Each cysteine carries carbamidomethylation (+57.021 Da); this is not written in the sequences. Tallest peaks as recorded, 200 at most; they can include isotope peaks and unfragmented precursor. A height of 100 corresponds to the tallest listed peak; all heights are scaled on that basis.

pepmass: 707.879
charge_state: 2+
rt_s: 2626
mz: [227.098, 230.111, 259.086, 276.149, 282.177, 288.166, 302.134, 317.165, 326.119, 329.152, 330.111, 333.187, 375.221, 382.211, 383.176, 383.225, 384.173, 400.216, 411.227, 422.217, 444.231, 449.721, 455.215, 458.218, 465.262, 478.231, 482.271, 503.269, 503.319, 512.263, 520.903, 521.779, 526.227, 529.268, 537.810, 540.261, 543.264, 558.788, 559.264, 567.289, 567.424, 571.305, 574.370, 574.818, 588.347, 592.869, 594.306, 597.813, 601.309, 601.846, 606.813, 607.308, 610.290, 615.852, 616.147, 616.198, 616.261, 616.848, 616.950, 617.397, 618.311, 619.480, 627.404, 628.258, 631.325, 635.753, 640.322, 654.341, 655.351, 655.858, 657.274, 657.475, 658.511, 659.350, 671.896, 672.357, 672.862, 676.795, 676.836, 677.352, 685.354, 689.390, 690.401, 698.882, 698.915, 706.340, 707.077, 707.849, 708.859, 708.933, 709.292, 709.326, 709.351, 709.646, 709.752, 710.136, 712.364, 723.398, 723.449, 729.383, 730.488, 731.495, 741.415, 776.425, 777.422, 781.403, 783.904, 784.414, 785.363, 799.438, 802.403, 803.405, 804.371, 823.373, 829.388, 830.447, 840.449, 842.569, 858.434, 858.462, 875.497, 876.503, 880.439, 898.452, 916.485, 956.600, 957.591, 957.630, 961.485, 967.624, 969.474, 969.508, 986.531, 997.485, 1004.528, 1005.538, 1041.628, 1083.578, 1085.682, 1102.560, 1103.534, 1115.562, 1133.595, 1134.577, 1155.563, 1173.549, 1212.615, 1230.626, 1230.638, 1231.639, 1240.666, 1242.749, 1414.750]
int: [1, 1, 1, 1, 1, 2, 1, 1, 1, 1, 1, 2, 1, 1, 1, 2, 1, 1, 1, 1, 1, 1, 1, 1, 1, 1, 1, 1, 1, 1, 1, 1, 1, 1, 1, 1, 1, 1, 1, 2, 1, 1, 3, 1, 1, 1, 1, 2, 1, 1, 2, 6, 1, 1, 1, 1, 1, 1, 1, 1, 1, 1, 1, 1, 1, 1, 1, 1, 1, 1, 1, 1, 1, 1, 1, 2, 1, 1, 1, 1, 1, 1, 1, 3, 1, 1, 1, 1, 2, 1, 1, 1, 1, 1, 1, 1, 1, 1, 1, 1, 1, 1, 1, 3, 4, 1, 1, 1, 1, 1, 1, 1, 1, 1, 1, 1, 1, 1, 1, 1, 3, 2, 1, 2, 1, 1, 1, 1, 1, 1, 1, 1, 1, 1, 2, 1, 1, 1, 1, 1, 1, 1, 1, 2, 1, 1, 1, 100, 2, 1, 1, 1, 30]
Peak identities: 333.187 y2 | 574.370 y4 | 689.390 y5 | 776.425 y6 | 875.497 y7 | 1004.528 y8 | 1133.595 y9 | 567.289 y9++ | 1230.638 y10 | 672.357 y11++ | 282.177 b3 | 411.227 b4 | 540.261 b5 | 969.474 b9 | 858.462 y7-NH3 | 986.531 y8-H2O | 1115.562 y9-H2O | 558.788 y9-NH3++ | 1212.615 y10-H2O | 606.813 y10-H2O++ | 607.308 y10-NH3++ | 823.373 b8-H2O | 383.225 a4 | 698.882 precursor-H2O++ | 1414.750 precursor | 672.862 y11++ 13C | 876.503 y7 13C | 1005.538 y8 13C | 1231.639 y10 13C
Top candidate: ALPEEVSDKLWK
Estimated confidence: 99%
Alternative assignments: -
Formula: C65H103N15O20
Monoisotopic mass: 1413.7504 Da
Intensity explained: 28%
Bond coverage: 10 of 11
Cleavage: one end was not made by the enzyme
Residues the ladder does not order: W11-K12

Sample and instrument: The sample was digested using trypsin.